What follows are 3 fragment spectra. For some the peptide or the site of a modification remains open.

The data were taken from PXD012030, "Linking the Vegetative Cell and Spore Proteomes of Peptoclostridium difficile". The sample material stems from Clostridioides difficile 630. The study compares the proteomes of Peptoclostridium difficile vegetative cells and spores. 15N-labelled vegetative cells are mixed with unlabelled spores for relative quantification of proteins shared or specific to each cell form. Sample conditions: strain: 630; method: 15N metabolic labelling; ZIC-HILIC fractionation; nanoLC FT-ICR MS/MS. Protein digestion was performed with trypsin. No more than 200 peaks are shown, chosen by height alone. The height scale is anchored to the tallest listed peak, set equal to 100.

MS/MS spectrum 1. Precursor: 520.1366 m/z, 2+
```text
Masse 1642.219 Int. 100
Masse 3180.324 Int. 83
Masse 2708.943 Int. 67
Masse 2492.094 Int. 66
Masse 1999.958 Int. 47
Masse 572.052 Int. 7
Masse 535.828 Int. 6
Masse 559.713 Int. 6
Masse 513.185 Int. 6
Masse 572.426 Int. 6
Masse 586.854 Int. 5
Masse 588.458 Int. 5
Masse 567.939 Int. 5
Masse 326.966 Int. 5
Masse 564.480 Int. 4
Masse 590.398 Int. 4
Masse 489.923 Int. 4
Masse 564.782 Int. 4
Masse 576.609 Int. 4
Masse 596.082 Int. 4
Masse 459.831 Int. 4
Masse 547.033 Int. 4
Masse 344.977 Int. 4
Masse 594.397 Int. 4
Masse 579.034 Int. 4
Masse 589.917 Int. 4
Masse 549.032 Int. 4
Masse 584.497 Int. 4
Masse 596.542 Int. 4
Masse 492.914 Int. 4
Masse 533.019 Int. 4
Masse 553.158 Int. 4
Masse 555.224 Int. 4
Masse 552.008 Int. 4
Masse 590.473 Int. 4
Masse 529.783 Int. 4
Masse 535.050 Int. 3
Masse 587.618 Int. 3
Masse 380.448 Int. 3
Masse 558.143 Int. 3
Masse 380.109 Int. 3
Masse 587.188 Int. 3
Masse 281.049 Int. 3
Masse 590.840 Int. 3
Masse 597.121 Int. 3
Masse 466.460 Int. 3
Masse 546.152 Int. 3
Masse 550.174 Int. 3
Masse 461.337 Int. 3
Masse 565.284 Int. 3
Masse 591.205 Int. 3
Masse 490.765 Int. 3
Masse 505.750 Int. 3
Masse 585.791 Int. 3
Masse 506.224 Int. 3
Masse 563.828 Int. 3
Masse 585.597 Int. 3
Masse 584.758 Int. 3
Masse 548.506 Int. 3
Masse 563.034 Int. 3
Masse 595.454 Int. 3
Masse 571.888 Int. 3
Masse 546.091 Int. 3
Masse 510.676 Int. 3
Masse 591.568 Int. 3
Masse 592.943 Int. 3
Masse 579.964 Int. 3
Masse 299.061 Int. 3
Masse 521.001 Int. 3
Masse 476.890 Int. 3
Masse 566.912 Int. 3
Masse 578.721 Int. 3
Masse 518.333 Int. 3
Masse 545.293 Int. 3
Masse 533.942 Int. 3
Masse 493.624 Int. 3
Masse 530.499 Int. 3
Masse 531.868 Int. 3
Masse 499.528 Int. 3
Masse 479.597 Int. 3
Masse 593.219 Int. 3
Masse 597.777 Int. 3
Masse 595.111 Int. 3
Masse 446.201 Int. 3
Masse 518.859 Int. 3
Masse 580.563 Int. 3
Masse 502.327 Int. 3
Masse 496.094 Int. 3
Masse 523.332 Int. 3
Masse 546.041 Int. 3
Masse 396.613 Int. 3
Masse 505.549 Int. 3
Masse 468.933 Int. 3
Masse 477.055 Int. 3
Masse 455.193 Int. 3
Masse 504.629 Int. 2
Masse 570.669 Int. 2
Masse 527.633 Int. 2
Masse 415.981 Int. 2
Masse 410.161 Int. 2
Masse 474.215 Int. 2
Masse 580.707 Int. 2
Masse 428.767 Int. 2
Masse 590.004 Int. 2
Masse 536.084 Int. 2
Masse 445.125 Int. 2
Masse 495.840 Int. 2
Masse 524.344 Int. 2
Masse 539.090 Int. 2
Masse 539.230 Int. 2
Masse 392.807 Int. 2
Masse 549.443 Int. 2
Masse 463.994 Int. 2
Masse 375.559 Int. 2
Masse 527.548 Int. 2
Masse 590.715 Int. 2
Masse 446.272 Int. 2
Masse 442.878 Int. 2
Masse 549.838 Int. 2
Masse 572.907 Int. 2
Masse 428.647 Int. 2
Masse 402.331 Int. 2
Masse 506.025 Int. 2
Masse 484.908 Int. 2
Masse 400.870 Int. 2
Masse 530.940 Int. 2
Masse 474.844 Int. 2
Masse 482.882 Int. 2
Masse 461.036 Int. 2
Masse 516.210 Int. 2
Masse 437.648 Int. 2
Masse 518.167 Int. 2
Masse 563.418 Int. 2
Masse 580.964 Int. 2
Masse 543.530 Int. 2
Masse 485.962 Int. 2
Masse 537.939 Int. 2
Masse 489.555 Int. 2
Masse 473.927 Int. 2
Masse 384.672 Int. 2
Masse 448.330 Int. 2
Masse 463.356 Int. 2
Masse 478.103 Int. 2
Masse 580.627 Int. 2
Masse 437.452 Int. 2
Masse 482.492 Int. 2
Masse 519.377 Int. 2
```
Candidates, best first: no reliable match

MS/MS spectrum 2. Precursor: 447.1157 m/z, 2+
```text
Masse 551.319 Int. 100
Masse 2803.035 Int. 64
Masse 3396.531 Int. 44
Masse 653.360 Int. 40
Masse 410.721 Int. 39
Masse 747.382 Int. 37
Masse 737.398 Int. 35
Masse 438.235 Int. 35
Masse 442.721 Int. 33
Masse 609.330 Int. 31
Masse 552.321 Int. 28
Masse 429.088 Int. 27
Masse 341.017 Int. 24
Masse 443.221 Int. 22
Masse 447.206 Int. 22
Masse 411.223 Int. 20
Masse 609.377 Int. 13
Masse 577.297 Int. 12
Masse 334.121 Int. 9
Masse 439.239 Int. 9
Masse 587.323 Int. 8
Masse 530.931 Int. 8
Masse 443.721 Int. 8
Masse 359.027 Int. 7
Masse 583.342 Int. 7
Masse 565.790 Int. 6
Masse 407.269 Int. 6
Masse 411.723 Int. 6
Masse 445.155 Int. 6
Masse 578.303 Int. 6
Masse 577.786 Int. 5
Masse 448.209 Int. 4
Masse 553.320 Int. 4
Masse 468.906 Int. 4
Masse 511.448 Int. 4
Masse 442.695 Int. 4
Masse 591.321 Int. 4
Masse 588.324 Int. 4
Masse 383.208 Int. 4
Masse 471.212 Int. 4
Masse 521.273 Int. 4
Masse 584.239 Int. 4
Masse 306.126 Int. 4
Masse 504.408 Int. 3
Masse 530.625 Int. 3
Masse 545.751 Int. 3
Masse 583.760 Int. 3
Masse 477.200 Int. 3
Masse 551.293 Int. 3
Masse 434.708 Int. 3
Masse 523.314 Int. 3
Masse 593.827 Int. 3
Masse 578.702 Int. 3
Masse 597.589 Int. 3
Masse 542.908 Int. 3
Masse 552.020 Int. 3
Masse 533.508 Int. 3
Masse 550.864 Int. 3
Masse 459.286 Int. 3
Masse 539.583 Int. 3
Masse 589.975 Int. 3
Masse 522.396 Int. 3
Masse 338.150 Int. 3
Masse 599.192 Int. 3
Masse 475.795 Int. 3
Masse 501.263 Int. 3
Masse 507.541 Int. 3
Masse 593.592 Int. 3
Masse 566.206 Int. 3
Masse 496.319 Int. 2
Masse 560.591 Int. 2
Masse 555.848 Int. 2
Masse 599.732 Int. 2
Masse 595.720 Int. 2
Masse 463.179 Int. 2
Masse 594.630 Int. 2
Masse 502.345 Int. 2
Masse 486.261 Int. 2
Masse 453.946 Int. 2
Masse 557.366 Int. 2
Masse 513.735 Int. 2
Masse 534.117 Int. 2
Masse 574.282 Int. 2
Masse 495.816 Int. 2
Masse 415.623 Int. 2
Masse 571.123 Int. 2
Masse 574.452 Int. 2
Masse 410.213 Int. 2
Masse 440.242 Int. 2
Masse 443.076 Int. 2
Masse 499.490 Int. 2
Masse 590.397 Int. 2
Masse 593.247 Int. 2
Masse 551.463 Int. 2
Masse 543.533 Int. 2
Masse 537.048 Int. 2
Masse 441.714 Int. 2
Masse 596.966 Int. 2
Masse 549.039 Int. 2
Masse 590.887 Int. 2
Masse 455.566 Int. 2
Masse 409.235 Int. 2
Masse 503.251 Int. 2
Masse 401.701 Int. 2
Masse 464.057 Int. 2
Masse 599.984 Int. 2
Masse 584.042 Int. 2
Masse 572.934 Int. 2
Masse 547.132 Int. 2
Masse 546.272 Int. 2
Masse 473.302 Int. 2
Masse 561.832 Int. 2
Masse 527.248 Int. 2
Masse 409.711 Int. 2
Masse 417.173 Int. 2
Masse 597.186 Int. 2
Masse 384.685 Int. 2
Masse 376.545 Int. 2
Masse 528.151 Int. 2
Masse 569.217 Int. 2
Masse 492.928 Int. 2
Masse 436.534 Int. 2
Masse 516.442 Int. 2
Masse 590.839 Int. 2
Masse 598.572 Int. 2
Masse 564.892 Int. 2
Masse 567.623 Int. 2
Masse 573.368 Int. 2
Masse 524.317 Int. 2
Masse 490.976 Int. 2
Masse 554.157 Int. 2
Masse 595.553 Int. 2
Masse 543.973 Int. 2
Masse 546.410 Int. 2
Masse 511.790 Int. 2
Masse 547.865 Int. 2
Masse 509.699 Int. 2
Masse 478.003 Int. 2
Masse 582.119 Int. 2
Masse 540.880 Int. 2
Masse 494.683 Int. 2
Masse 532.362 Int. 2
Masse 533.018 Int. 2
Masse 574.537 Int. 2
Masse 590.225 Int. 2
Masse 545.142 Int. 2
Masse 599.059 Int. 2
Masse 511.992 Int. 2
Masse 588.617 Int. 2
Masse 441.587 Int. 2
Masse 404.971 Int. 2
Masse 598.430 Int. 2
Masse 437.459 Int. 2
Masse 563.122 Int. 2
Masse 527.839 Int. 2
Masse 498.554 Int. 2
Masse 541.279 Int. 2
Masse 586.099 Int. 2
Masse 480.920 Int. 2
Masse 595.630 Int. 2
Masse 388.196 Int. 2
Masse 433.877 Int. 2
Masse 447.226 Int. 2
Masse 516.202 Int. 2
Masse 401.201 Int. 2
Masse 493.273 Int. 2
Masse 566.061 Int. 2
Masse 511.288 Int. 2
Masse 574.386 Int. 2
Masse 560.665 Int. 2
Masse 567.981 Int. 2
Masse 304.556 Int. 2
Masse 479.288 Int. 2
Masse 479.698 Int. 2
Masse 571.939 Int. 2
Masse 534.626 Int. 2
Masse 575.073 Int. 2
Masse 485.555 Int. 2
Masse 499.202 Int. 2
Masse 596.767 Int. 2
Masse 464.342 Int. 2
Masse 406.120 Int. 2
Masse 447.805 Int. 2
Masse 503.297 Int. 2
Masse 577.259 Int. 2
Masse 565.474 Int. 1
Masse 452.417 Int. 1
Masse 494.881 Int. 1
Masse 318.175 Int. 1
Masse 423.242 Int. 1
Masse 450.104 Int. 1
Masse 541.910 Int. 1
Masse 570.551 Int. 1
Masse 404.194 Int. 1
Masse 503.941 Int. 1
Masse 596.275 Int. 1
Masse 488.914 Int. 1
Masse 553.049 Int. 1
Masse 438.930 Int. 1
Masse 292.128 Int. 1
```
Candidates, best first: not identified

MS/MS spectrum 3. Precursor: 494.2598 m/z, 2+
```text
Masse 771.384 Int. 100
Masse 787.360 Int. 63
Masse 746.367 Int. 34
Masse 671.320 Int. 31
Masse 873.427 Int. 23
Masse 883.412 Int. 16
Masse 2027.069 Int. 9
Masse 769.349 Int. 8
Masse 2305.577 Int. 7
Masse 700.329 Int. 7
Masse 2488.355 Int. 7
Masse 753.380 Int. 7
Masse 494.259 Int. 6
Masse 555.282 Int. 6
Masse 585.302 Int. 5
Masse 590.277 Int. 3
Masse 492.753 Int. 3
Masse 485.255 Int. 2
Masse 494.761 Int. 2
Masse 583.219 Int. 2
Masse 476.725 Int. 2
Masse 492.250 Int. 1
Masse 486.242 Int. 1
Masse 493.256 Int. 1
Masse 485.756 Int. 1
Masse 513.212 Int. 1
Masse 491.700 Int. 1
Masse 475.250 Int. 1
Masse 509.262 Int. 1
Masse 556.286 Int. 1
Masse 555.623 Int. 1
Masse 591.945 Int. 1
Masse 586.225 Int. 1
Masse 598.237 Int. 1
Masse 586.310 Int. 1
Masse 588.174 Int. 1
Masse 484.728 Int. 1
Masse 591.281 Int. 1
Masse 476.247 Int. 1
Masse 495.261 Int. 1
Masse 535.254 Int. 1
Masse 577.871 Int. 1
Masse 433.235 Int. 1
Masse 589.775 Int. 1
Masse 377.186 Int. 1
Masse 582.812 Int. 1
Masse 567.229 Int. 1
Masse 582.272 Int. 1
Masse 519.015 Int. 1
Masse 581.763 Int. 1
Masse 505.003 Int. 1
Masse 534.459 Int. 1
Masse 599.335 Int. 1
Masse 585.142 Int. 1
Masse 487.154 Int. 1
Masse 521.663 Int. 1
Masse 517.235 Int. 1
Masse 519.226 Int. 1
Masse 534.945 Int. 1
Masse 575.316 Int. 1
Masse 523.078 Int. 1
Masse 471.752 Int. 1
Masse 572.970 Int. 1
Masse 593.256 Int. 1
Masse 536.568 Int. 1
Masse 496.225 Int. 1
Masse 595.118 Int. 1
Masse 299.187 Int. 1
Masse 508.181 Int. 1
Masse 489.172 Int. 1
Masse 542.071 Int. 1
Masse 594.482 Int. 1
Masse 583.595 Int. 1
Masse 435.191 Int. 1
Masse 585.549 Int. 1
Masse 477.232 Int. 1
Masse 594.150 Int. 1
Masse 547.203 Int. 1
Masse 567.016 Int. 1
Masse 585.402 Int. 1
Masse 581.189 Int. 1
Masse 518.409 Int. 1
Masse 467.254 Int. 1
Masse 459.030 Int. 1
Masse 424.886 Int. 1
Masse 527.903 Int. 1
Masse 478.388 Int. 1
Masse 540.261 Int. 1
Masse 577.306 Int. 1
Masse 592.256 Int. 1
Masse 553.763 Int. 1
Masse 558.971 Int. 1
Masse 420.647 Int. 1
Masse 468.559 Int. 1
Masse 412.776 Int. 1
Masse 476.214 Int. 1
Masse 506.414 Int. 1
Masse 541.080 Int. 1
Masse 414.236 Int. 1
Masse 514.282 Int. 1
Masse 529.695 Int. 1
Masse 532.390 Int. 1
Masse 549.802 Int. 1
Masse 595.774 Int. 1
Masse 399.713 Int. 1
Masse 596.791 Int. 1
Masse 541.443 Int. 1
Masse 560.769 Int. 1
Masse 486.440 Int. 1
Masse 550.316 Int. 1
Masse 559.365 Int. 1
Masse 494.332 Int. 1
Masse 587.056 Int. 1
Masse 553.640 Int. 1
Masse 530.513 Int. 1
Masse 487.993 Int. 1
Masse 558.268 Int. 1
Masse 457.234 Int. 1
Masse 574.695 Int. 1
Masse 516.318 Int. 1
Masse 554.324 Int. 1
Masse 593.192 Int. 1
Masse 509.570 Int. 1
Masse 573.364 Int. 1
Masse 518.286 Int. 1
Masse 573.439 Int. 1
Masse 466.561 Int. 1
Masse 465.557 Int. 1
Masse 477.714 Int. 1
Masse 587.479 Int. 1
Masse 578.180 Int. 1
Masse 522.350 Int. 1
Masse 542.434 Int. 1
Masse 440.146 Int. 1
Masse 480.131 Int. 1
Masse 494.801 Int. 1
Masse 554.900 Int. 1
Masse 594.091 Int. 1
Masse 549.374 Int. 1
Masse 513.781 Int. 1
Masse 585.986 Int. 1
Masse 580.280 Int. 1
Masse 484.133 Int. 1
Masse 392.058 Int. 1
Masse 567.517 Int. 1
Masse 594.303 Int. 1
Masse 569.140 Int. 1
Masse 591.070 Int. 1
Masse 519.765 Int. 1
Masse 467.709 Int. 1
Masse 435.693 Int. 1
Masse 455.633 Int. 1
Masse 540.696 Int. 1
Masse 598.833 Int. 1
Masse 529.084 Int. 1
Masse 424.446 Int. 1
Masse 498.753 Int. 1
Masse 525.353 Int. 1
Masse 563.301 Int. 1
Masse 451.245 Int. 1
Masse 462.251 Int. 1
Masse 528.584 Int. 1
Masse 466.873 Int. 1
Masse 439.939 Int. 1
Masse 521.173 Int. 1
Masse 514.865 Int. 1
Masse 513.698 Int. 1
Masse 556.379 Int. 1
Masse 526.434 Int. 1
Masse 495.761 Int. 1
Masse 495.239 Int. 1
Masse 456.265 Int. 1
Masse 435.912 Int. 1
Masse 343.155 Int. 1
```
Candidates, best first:
1. LQGVDVNDK (prob. 75%)
Marked peaks:
457.234	y(4)-H2O
475.250	y(4)
485.255	precursor-H2O 2+
485.756	precursor-H2O 2+ isotope
494.259	precursor 2+
494.761	precursor 2+ isotope
495.261	precursor 2+ 2nd isotope
495.761	precursor 2+ 3rd isotope
590.277	y(5)
591.281	y(5) isotope
746.367	y(7)